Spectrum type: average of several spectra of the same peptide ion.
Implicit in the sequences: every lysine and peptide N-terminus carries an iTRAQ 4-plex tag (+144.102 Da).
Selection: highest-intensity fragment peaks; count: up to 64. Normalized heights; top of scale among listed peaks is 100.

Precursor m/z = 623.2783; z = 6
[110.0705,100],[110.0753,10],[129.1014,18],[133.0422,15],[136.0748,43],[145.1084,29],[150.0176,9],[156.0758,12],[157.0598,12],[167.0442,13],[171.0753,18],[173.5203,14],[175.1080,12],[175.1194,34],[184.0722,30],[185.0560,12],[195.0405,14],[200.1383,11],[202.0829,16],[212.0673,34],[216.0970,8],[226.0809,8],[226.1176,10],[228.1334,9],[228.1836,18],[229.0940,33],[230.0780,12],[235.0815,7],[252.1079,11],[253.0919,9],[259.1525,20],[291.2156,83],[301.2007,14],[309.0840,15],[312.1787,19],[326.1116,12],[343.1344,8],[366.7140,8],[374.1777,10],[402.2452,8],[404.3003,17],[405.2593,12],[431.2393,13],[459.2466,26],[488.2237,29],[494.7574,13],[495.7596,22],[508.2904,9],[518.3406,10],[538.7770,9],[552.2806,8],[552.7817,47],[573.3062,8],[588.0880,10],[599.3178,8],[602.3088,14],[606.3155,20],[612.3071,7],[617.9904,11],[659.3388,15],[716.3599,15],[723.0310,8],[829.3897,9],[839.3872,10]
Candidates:
1. NNSKEENVNNMDHNNNNNSNSNNNNFFHR: 90%
Mods: only the fixed ones | Calculated mass: 3733.6264 Da | Bonds covered: 13 of 28 | Protein match: Putative E3 ubiquitin-protein ligase protein PFF1365c (PFF1365c, C6KTB7) | Location: 2083-2111 | Residues the ladder does not order: N2-K4, M11-D12, H13-N25
Fragment annotation: imm. H (110.0705) | tag ion (145.1084) | y1 (175.1194) | b1 (259.1525) | y2 (312.1787) | int NNN (343.1344) | b4 2+ (366.7140) | b5 2+ (431.2393) | y3 (459.2466) | b6 2+ (495.7596) | b7 2+ (552.7817) | b8 2+ (602.3088) | y4 (606.3155) | b9 2+ (659.3388) | b10 2+ (716.3599) | b12 2+ (839.3872)

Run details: Source organism: Plasmodium falciparum. The fragmentation method was HCD.